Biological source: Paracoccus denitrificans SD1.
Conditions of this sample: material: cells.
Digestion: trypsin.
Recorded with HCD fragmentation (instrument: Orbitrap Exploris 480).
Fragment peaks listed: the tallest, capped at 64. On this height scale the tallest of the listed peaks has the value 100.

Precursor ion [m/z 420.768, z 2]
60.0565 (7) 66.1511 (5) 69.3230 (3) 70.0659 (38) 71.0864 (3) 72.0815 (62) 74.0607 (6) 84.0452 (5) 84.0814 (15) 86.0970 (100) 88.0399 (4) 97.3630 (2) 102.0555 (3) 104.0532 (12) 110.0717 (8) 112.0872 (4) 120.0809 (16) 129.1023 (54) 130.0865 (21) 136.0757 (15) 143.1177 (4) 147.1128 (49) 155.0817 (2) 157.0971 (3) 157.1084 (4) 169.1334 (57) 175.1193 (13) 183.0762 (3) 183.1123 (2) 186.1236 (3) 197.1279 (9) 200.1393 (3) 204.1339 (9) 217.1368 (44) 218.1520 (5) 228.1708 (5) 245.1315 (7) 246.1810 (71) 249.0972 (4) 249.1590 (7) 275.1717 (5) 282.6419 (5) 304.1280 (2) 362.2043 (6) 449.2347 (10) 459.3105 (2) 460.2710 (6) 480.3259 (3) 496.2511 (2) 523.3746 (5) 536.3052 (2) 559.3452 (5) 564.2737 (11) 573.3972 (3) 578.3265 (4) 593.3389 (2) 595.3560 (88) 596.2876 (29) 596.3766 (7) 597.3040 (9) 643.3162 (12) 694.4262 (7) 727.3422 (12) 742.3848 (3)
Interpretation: RPLLDVK (prob. 80%)
Observed mass: 839.521 Da
Ions assigned:
  147.1128 y1 +K
  246.1810 y2 +V
  480.3259 b4
  595.3560 b5 +D
  694.4262 b6 +V
  129.1023 y1-H2O
  130.0865 y1-NH3
  228.1708 y2-H2O
  578.3265 b5-NH3
  70.0659 immonium P
  72.0815 immonium V
  84.0814 immonium K-NH3
  86.0970 immonium L/I
  88.0399 immonium D
  112.0872 immonium R-NH3
Another precursor seems to contribute: IMFSSAGK [z=2] - y2 204.1339, b2 245.1315, y3 275.1717, y4 362.2043, y5 449.2347, y7 727.3422